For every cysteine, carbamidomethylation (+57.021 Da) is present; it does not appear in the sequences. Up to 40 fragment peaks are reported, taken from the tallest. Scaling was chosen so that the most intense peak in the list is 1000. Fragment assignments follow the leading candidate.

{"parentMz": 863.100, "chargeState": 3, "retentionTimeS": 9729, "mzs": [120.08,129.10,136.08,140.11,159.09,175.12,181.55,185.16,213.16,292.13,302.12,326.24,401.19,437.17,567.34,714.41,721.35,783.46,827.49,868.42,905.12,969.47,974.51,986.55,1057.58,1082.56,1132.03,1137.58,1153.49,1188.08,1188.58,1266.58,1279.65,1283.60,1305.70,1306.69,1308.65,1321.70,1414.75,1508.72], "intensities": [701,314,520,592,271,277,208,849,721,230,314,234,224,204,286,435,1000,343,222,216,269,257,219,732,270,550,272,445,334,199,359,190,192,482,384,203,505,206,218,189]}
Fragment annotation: 120.08 [immonium F], 129.10 [y1-H2O], 136.08 [immonium Y], 185.16 [a2], 213.16 [b2], 326.24 [b3], 721.35 [y6], 868.42 [y7], 969.47 [y8], 1188.08 [y20²⁺], 1188.58 [y20²⁺ iso1], 1279.65 [b11], 1308.65 [y11], 1508.72 [y13]
Peptide: VILAEFDYKAEPLETFPFDQSK, probability 0.90
Chemical formula: C122H179N25O37
Theoretical neutral mass: 2586.2894 Da
Intensity explained: 43%
Backbone bonds with an ion: 7 of 21
Protein match: Sulfide:quinone oxidoreductase, mitochondrial (SQOR, Q9Y6N5)
Residues: 388-409
Species: Homo sapiens

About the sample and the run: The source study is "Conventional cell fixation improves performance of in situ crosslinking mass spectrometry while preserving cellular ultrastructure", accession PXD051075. Species listed for the study: Escherichia coli and Homo sapiens. Conditions of this sample: strain: A549; material: cells; treatment: no fixation; dose: 1 mM labeling reagent; time: 30 min labeling; medium: Ham's F-12K with 10% FBS. The protease here was trypsin. These are HCD spectra acquired on Orbitrap Eclipse.